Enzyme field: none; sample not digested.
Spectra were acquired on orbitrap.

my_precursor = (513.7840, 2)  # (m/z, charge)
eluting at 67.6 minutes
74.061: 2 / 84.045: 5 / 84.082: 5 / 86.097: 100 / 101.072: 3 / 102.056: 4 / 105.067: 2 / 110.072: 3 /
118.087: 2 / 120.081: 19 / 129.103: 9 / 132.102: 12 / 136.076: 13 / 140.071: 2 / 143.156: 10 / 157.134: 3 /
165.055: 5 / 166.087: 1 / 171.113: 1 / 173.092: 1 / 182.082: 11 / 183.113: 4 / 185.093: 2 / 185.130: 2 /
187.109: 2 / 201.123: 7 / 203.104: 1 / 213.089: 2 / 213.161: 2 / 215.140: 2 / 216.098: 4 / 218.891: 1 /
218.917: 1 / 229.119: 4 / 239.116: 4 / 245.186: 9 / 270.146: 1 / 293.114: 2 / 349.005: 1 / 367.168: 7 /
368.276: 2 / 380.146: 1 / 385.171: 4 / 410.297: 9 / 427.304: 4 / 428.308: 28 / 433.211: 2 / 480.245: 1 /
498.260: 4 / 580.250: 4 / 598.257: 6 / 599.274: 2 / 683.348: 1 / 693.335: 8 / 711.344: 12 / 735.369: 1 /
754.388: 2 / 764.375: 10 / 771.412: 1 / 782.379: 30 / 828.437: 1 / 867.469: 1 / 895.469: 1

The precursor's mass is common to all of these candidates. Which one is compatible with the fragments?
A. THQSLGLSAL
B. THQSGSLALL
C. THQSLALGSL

Answer: B
How many b and y ions match? 4 for A, 8 for B and 4 for C.

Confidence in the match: firm, 99%
Annotation: 86.097 imm L/I, 782.379 b8, 132.102 y1, 711.344 b7, 764.375 b8-18, 245.186 y2, 693.335 b7-18, 201.123 int. SL, 367.168 b3, 598.257 b6, 84.045 imm Q-17, 239.116 b2, 183.113 int. SL-18, 580.250 b6-18, 216.098 int. QS, 110.072 imm H, 157.134 int. LA-28, 101.072 imm Q, 74.061 a1, 185.130 int. LA, 754.388 a8, 895.469 b9, 867.469 a9, 683.348 a7